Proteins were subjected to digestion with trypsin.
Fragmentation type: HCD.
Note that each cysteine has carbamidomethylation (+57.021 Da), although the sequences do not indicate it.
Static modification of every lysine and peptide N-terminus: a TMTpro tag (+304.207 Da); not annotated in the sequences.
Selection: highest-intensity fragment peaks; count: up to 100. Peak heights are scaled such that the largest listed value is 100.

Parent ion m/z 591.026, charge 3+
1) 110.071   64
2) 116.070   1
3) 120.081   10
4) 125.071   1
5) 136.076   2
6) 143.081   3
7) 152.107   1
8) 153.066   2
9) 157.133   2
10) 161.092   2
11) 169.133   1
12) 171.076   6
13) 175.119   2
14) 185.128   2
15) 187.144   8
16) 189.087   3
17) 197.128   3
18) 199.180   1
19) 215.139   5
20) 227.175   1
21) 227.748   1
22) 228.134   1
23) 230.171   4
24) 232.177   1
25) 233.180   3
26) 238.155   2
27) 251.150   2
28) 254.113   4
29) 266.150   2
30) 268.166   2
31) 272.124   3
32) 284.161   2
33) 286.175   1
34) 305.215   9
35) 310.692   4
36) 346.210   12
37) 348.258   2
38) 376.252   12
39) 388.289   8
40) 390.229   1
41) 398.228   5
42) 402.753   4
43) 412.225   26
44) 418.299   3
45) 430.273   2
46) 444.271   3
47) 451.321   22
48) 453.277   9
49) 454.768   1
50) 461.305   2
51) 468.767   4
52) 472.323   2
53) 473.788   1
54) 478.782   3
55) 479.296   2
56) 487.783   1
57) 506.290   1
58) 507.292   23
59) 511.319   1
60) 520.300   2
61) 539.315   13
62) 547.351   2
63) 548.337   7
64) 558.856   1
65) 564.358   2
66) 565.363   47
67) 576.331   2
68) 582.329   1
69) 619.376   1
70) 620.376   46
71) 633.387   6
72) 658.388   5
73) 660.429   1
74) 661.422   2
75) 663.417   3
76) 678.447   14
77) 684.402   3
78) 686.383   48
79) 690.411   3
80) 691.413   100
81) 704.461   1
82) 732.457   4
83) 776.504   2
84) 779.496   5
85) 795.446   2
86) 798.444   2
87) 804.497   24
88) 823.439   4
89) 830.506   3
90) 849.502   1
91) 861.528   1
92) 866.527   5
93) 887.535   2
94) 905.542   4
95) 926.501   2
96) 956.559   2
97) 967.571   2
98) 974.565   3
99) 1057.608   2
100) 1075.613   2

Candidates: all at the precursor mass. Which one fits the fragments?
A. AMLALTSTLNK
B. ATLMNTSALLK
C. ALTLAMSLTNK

Option A: AMLALTSTLNK. Count of matched b and y ions: 12 for A, 2 for B and 6 for C.

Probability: 99%
Identified fragments: 691.413 [b4]; 565.363 [y2]; 620.376 [b3]; 804.497 [b5]; 507.292 [b2]; 451.321 [y1]; 678.447 [y3]; 376.252 [b1]; 305.215 [cleaved tag]; 187.144 [internal LT-CO]; 548.337 [y2-NH3]; 171.076 [internal TS-H2O]; 215.139 [internal LT]; 866.527 [y5]; 779.496 [y4]; 905.542 [b6]; 197.128 [internal LT-H2O]; 189.087 [internal TS]; 663.417 [a4]; 974.565 [b7-H2O]; 157.133 [internal LA-CO]; 887.535 [b6-H2O]; 1075.613 [b8-H2O]; 661.422 [y3-NH3]; 268.166 [internal ALT-H2O]; 479.296 [a2]; 967.571 [y6]; 776.504 [a5]; 161.092 [internal TS-CO]; 547.351 [y2-H2O]; 185.128 [internal LA]; 348.258 [a1]; 228.134 [internal LN]; 286.175 [internal ALT]; 849.502 [y5-NH3]